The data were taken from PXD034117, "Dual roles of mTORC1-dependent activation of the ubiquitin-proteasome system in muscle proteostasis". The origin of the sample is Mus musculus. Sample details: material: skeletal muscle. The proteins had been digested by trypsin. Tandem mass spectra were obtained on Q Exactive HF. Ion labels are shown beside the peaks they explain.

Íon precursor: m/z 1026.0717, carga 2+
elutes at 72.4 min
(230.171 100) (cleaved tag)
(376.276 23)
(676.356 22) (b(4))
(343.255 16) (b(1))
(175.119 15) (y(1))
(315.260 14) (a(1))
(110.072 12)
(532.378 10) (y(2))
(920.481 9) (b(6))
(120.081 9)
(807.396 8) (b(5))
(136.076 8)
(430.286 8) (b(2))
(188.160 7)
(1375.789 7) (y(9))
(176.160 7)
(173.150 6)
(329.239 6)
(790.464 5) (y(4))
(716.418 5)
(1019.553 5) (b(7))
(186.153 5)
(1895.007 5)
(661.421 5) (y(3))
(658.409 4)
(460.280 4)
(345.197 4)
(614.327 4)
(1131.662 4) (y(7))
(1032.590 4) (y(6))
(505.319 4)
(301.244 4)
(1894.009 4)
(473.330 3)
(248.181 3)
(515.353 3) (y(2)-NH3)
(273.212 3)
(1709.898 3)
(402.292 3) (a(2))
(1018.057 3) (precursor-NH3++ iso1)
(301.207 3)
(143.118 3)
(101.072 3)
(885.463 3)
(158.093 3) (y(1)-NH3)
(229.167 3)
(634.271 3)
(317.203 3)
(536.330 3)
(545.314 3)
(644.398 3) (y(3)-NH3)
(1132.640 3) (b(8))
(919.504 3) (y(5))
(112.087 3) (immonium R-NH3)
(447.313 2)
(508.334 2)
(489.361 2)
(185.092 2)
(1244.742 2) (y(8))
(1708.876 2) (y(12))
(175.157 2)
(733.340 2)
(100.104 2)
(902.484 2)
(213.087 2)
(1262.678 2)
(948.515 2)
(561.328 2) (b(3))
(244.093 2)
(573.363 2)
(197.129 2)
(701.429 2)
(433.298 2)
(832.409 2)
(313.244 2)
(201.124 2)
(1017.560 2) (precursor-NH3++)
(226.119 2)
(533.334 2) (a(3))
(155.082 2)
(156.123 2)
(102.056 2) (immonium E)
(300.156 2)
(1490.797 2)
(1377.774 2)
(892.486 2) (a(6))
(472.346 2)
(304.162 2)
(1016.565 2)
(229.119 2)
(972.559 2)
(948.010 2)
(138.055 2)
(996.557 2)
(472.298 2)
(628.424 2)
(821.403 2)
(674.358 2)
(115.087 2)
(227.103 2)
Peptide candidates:
1. [+229.1629]-LSMDMLVLEEEK[+229.1629]R, 99%
Modifications: a TMT 6/10/11-plex tag on the N-terminus and a TMT 6/10/11-plex tag on K12
Monoisotopic mass: 2050.1208 Da
Error: +3.9 ppm
Matched intensity: 54%
Cleavages seen: 12 of 12
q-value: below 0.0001
Taxon: Mus musculus
Observed mass: 2050.129 Da
Order taken from the database: none